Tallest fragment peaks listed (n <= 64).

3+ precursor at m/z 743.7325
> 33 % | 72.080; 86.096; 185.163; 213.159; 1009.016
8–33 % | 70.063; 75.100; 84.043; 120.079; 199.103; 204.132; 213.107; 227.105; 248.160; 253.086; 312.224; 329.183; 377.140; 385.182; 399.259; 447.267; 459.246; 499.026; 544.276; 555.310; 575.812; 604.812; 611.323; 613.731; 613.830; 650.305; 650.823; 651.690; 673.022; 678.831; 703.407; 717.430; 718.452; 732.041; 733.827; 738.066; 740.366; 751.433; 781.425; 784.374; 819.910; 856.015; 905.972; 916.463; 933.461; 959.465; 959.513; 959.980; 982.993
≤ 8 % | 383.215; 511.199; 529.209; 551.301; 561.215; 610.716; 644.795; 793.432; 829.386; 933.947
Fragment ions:
ion	m/z
y2 +TK	248.160
y6	703.407
y8++ +VD	459.246
y11++ +HTA	613.830
y18++	959.465
y19++ +V	1009.016
b2 +LV	213.159
b3 +V	312.224
b4 +S	399.259
y11-H2O++	604.812
b19-NH3++	982.993
a2	185.163
parent-NH3+++	738.066
immonium V	72.080
immonium E-H2O	84.043
immonium L/I	86.096
Best candidate: LVVSTSCSLLHTAVDLVNETK
Match confidence: 0.40
Neutral mass: 2228.176 Da

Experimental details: organism=Morus alba. The enzyme used for digestion was trypsin. Peptides were fragmented with CID and the spectra were recorded on 6550 iFunnel Q-TOF LC/MS.